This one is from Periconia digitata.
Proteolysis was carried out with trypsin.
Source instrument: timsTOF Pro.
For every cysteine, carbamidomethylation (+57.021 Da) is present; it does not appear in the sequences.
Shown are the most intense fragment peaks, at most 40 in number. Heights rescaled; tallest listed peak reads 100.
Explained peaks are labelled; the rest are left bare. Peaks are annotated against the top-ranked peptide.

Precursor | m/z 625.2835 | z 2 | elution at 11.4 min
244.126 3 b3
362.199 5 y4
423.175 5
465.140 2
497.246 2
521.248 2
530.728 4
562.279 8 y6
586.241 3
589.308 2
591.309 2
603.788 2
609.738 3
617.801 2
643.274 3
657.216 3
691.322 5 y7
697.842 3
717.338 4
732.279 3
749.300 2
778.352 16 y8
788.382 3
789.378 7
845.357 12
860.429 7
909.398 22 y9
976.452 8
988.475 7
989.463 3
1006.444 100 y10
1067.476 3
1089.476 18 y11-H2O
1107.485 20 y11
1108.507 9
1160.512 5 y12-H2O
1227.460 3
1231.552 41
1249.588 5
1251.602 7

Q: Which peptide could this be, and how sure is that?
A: AATPMSEAEASGK
Match confidence: 99%

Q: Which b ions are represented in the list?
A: b3.

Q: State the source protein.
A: Nuclear pore complex NUP2/50/61 domain-containing protein (PDIGIT_LOCUS12671, A0A9W4UNN2), residues 1188 to 1200.

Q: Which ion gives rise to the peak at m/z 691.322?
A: m/z 691.322 = y7; the last 7 residues (EAEASGK), charge 1+.